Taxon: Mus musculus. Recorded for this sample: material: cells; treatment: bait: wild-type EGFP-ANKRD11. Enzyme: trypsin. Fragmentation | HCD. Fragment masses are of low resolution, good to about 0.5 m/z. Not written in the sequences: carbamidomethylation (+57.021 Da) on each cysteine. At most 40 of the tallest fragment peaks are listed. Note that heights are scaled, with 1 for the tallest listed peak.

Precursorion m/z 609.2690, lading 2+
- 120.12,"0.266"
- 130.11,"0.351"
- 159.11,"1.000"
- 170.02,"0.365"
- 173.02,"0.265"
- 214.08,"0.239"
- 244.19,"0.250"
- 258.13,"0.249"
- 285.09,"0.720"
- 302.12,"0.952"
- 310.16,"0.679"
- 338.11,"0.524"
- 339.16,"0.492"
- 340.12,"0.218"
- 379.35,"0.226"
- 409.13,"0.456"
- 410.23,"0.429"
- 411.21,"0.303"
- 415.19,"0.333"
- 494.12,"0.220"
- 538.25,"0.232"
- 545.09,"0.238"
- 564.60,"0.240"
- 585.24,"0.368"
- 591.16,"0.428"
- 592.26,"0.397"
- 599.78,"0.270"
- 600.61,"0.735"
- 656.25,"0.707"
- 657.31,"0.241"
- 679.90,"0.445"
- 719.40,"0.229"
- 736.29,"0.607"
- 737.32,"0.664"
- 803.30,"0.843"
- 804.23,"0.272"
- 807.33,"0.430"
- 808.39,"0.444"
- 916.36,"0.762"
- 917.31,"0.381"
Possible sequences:
  WDLFACN(+0.98)YK | 0.99
PTMs: deamidation on N7; Theoretical neutral mass: 1216.5223 Da; Precursor mass error: +0.9 ppm; Explained intensity: 37%; Protein match: Cohesin subunit SA-2 (Stag2, O35638); Taxon: Mus musculus; Order not fixed by the main ion series: W1-D2, C6-N7, Y8-K9
Peak assignments: 302.12 (b2), 803.30 (y6), 916.36 (y7), 600.61 (p-H2O^2), 656.25 (y5), 310.16 (y2), 917.31 (y7 M+1), 585.24 (y4), 415.19 (b3), 804.23 (y6 M+1), 120.12 (imm. F), 657.31 (y5 M+1)